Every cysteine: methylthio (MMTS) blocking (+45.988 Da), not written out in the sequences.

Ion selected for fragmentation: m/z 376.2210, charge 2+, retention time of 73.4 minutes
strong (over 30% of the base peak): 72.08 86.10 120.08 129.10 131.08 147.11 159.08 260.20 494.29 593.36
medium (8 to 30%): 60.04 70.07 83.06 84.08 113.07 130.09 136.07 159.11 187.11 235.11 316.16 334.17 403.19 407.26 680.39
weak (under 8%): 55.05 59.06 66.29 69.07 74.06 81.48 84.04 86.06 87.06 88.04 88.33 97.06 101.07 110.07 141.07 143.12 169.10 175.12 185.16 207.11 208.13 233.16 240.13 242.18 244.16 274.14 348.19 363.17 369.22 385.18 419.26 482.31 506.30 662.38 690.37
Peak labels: y1 (147.11); y2 (260.20); y3 (407.26); y4 (494.29); y5 (593.36); y6 (680.39); b2 (159.08); y1-H2O (129.10); y1-NH3 (130.09); y2-H2O (242.18); y6-H2O (662.38); b2-H2O (141.07); b3-H2O (240.13); a2 (131.08); internal SV-CO (159.11); internal SV-H2O (169.10); internal SV (187.11); internal SF-CO (207.11); internal SF (235.11); internal SVS (274.14); internal VSF-H2O (316.16); internal VSF (334.17); internal SFL (348.19); immonium S (60.04); immonium V (72.08); immonium K-NH3 (84.08); immonium L/I (86.10); immonium F (120.08)
Peptide call: ASVSFLK
Reliability: very high
Chemical formula: C35H58N8O10
Calculated monoisotopic mass: 750.4276 Da
Mass error: -0.2 ppm
Protein match: Thiamine transporter (THI7, Q05998)
Residues: 22-28
Protein's organism: Saccharomyces cerevisiae
Precursor neutral mass: 750.427 Da
Order not shown by the fragments: none

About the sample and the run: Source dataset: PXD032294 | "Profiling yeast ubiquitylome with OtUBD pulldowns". Sample organism: Saccharomyces cerevisiae. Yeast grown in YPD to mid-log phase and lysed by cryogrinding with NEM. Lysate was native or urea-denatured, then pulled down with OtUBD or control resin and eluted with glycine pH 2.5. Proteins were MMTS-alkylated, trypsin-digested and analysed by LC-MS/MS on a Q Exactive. The sample: material: whole cell lysate, affinity pulldown eluate; medium: YPD; time: mid-exponential phase. Proteins were proteolysed with trypsin. Instrument for these spectra: Q Exactive.